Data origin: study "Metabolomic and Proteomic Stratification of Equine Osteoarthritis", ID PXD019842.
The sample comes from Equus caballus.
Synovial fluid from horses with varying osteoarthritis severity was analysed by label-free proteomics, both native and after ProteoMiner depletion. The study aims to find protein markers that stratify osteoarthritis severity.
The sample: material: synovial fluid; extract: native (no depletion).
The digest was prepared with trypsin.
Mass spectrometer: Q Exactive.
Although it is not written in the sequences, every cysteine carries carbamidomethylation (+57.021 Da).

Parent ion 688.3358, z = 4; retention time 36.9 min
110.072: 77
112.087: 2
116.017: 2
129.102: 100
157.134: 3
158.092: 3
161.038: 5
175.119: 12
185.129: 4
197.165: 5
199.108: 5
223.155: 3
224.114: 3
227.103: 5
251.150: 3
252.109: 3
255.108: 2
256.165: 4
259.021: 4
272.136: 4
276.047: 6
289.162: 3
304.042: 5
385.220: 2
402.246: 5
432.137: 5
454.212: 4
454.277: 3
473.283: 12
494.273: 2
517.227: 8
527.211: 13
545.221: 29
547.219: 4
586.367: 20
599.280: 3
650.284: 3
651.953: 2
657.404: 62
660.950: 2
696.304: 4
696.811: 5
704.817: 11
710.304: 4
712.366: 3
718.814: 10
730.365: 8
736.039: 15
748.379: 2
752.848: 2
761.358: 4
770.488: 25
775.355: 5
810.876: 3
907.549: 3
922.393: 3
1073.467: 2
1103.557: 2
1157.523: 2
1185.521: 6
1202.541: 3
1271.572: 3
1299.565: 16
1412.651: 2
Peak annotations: no assignments
Likeliest peptide: none found
Precursor neutral mass: 2749.314 Da